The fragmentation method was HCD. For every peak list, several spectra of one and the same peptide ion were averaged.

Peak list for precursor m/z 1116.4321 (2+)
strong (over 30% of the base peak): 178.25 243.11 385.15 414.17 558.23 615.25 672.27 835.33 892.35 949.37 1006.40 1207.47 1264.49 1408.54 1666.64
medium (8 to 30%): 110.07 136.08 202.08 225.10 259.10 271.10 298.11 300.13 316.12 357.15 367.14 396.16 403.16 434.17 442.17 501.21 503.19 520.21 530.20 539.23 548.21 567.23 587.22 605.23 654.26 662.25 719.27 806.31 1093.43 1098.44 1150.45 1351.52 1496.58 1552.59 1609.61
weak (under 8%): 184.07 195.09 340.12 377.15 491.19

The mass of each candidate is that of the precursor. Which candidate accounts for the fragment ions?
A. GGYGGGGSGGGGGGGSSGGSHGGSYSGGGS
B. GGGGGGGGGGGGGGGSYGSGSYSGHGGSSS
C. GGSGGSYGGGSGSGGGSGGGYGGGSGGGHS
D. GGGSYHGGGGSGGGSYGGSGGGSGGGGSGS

Candidate C. The counts of b and y ions that match are 2 for A, 0 for B, 25 for C and 2 for D.

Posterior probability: 0.99
Peaks accounted for: 243.11 = y2, 300.13 = y3, 357.15 = y4, 414.17 = y5, 501.21 = y6, 558.23 = y7, 615.25 = y8, 672.27 = y9, 835.33 = y10, 892.35 = y11, 949.37 = y12, 1006.40 = y13, 1093.43 = y14, 1150.45 = y15, 1207.47 = y16, 1264.49 = y17, 1351.52 = y18, 1408.54 = y19, 1552.59 = y21, 1609.61 = y22, 1666.64 = y23, 202.08 = b3, 259.10 = b4, 316.12 = b5, 403.16 = b6, 225.10 = y2-H2O, 396.16 = y5-H2O, 654.26 = y9-H2O, 184.07 = b3-H2O, 298.11 = b5-H2O, 385.15 = b6-H2O, 548.21 = b7-H2O, 605.23 = b8-H2O, 662.25 = b9-H2O, 719.27 = b10-H2O, 806.31 = b11-H2O, 195.09 = int. GH, 110.07 = Imm-H, 136.08 = Imm-Y